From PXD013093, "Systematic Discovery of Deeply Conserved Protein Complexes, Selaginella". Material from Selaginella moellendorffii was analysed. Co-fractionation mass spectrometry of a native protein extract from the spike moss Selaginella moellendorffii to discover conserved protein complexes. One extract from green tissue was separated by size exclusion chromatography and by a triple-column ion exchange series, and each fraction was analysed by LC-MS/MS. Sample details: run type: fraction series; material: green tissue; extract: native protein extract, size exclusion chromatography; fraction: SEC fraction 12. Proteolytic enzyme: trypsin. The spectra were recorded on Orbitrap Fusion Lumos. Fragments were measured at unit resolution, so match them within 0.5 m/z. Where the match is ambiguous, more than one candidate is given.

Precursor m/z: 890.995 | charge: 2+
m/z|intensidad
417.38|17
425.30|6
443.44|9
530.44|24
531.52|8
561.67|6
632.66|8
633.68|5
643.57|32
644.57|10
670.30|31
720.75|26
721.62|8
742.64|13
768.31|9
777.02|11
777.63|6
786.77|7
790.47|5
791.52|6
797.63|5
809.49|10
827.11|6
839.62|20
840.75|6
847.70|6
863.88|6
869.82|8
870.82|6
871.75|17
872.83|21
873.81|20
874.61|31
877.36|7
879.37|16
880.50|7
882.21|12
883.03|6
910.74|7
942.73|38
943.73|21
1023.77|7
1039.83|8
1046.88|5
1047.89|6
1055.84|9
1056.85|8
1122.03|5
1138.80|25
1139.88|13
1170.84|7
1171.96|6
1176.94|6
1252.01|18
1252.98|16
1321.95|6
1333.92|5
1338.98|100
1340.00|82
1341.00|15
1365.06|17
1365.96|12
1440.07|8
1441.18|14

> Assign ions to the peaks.
y3 +QNR 417.38
y4 +I 530.44
y5 +L 643.57
y6 +V 742.64
y7 +E 871.75
y8 +A 942.73
y9 +I 1055.84
y10 +D 1170.84
y12 +PA 1338.98
y12++ 670.30
y13 +T 1440.07
y13++ 720.75
y14++ +I 777.02
b4 443.44
b8 839.62
b9 +A 910.74
b10 +E 1039.83
b11 +V 1138.80
b12 +L 1252.01
b13 +I 1365.06
y12-NH3 1321.95
y14-H2O++ 768.31
b4-H2O 425.30
prec-H2O++ 882.21
y4 13C 531.52
y5 13C 644.57
b8 13C 840.75
y8 13C 943.73
b11 13C 1139.88
y10 13C 1171.96
b12 13C 1252.98
y12 13C 1340.00
b13 13C 1365.96

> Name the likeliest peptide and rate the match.
VEITPADIAEVLIQNR (99%)